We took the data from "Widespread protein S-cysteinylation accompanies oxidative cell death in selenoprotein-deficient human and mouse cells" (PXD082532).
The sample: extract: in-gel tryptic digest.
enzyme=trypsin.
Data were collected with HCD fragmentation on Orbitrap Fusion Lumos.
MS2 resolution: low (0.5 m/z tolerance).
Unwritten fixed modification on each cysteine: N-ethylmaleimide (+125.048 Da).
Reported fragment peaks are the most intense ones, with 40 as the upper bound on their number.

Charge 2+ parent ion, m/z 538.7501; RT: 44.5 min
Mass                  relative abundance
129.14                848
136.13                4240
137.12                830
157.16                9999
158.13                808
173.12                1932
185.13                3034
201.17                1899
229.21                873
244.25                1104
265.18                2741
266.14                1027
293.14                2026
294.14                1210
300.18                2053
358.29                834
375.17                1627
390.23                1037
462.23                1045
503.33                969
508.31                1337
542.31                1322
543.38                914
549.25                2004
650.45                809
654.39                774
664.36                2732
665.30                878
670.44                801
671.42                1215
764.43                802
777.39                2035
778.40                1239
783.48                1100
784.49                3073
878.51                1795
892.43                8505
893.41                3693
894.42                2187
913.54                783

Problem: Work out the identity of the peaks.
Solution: y_2 +CK = 375.17 | y_3 +S = 462.23 | y_4 +S = 549.25 | y_5 +D = 664.36 | y_6 +L = 777.39 | y_7 +D = 892.43 | y_8++ +L = 503.33 | b_2 +AL = 185.13 | b_3 +D = 300.18 | y_1-H2O = 129.14 | b_8-NH3 = 913.54 | a_2 = 157.16 | y_5 13C = 665.30 | y_6 13C = 778.40 | y_7 13C = 893.41

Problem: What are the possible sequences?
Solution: ALDLDSSCK
Assignment confidence: 99%

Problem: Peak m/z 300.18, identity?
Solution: Identity of m/z 300.18: b_3 - the first 3 residues (ALD), charge 1+.

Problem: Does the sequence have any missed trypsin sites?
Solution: No.

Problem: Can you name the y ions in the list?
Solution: y2, y3, y4, y5, y6, y7 and y8.

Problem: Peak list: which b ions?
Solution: b2 and b3.